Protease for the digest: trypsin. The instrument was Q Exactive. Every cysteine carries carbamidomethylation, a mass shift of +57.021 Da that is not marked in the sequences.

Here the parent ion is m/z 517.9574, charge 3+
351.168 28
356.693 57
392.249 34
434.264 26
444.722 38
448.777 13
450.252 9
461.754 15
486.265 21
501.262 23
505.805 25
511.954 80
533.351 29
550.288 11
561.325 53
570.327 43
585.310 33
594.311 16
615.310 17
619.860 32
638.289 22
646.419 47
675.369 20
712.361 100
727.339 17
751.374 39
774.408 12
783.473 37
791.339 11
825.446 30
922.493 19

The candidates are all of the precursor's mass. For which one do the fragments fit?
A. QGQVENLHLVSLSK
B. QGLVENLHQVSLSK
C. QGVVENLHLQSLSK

A (QGQVENLHLVSLSK).

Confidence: very high, 99%
Fragment annotation:
ion	m/z
y4	434.264
y6	646.419
y7	783.473
y8++	448.777
y9++	505.805
y10++	570.327
y11++	619.860
y10-H2O++	561.325
y12-NH3++	675.369
b6-H2O	638.289
b7-H2O	751.374
b8-H2O++	444.722
b9-H2O++	501.262
b11-H2O++	594.311
precursor-H2O+++	511.954